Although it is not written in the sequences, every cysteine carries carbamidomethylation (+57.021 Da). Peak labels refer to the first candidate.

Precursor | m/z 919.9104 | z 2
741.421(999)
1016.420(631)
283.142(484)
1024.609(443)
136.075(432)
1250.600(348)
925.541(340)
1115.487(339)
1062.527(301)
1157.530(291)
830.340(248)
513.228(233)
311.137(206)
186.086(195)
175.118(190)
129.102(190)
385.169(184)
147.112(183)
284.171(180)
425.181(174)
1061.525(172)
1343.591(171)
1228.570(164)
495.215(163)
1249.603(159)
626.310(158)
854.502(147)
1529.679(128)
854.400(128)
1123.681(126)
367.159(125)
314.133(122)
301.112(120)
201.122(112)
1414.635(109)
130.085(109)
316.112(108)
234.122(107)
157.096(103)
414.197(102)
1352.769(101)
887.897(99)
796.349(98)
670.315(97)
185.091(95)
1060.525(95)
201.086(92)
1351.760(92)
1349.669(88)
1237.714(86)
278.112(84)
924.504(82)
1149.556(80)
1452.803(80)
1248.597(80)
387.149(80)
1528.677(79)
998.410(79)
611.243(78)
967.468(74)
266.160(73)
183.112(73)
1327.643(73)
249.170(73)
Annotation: 147.112 y1 | 284.171 y2 | 670.315 y5 | 830.340 y6 | 1016.420 y7 | 1115.487 y8 | 1228.570 y9 | 1343.591 y10 | 1414.635 y11 | 1528.677 y12 | 311.137 b2 | 425.181 b3 | 611.243 b5 | 129.102 y1-H2O | 130.085 y1-NH3 | 266.160 y2-H2O | 998.410 y7-H2O | 283.142 a2 | 301.112 internal NAD | 387.149 internal QEE | 414.197 internal NADL | 136.075 imm(Y) | 1529.679 y12 iso1
Proposed peptide: FYNADLVWCQEEHK (99%)
Formula: C83H115N21O25S
Share of listed intensity explained: 40%
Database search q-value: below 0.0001
Organism: Sparus aurata
Measured neutral mass: 1837.806 Da

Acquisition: The sample was obtained from Sparus aurata. Sample conditions: material: skin mucus; treatment: hypoxia. Digestion: trypsin. The instrument was Q Exactive.